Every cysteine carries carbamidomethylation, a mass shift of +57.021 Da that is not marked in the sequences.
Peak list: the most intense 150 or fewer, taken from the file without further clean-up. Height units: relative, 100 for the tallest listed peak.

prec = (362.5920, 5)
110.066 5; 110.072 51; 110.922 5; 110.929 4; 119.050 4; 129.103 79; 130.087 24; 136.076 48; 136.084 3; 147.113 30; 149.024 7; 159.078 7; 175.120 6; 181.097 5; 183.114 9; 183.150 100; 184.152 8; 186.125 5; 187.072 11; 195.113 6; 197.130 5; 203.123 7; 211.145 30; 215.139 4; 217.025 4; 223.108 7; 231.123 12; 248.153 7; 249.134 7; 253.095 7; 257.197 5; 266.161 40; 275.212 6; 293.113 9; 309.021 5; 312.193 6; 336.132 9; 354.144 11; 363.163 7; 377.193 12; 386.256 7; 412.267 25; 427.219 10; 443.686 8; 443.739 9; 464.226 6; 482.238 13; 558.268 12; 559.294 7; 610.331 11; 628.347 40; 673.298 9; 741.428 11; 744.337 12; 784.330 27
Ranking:
* KHYEDAQVPLTN[Deamidated]HKK (0.99)
Mods: deamidation on N12
Monoisotopic mass: 1807.9217 Da
Share of listed intensity explained: 78%
Measured neutral mass: 1807.924 Da
Fragment ions: 183.150 is int. PL-CO; 129.103 is y1-H2O; 110.072 is immonium H; 136.076 is immonium Y; 266.161 is b2; 628.347 is y5; 211.145 is int. PL; 147.113 is y1; 412.267 is y3; 130.087 is y1-NH3; 482.238 is int. TN[Deamidated]HK; 744.337 is b6; 558.268 is b4; 354.144 is int. TN[Deamidated]H; 610.331 is y5-H2O; 741.428 is y6; 187.072 is int. DA; 427.219 is int. PLTN[Deamidated]; 673.298 is b5; 293.113 is int. YE; 336.132 is int. TN[Deamidated]H-H2O; 184.152 is int. PL-CO M+1; 248.153 is b2-H2O; 253.095 is int. N[Deamidated]H; 159.078 is int. DA-CO; 249.134 is b2-NH3; 312.193 is int. PLT; 275.212 is y2; 257.197 is y2-H2O; 197.130 is int. VP; 215.139 is int. LT

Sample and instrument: The sample was sourced from Homo sapiens. Proteolytic enzyme: trypsin. The fragments were produced by HCD.